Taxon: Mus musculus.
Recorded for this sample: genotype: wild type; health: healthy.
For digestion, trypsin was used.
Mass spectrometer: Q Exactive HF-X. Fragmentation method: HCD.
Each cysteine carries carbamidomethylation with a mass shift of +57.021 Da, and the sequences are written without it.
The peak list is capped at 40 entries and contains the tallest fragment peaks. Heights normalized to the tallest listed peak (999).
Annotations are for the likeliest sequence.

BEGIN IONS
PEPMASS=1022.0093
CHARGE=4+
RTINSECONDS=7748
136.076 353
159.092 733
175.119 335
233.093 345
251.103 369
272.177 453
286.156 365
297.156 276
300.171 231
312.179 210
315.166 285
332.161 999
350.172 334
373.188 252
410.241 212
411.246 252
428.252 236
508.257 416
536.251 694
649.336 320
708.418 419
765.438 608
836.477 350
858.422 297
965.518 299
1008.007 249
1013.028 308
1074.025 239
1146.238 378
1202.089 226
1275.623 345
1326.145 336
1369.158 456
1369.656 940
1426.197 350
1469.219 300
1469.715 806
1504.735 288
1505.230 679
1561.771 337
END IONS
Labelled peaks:
  136.076 Y immonium
  159.092 W immonium
  175.119 y(1)
  233.093 b(2)-H2O
  251.103 b(2)
  272.177 int WI-CO
  286.156 int VW
  300.171 int WI
  312.179 y(2)
  315.166 int IGGS
  332.161 b(3)-H2O
  350.172 b(3)
  373.188 int SVW
  411.246 y(3)
  508.257 a(4)
  536.251 b(4)
  649.336 b(5)
  708.418 y(6)
  765.438 y(7)
  836.477 y(8)
  858.422 y(15)^2
  965.518 y(9)
  1008.007 y(17)^2
  1146.238 y(31)^3
  1202.089 y(20)^2
  1275.623 y(21)^2
  1326.145 y(22)^2
  1369.656 y(23)^2
  1426.197 y(24)^2
  1469.715 y(25)^2
  1505.230 y(26)^2
  1561.771 y(27)^2
Best candidate: YSVWIGGSILASLSTFQ(+0.98)QMWISKQEYDEAGPSIVHR
Confidence in the match: tentative, 50%
Next best: YSVWIGGSILASLSTFQQ(+0.98)MWISKQEYDEAGPSIVHR [tentative, 40%]
The peaks do not settle the modification site.
Observed mass: 4084.008 Da